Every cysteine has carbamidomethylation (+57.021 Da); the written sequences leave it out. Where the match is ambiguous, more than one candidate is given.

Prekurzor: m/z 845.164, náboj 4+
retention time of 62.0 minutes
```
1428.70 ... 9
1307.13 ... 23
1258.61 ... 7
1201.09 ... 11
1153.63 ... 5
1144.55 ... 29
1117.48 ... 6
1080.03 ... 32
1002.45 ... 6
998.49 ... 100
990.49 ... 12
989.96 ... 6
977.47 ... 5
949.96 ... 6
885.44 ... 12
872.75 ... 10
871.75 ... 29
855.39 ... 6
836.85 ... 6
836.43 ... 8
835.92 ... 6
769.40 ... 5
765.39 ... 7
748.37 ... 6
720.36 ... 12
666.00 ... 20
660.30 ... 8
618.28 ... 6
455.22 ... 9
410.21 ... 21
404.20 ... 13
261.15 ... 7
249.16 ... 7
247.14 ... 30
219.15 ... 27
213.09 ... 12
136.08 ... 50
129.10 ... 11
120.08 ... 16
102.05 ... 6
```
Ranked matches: {"VFYLAGNPDIEYPETMQQQQQQKSHGGRK": "90%"}
PTMs: none
Formula: C147H225N43O47S
Calculated monoisotopic mass: 3376.6259 Da
Explained intensity: 82%
Bond coverage: 12 of 28
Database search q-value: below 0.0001
Neutral mass: 3376.627 Da
Peaks accounted for: imm. E (102.05); imm. F (120.08); y1-H2O (129.10); imm. Y (136.08); PD internal (213.09); a2 (219.15); b2 (247.14); b3 (410.21); PDIE internal (455.22); PDIEY internal (618.28); y17^3 (666.00); y18^3 (720.36); b7-NH3 (748.37); b7 (765.39); y13^2 (769.40); y22^3 (871.75); y15^2 (885.44); y16^2 (949.96); b9 (977.47); y17^2 (998.49); y18^2 (1080.03); y19^2 (1144.55); y10 (1153.63); y20^2 (1201.09); y21^2 (1258.61); y22^2 (1307.13)

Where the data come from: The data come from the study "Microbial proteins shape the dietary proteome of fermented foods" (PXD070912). Sample details: material: tempeh; extract: SDS lysate, S-Trap tryptic peptides. For digestion, trypsin was used. Peptides were fragmented with HCD and the spectra were recorded on Orbitrap Exploris 480.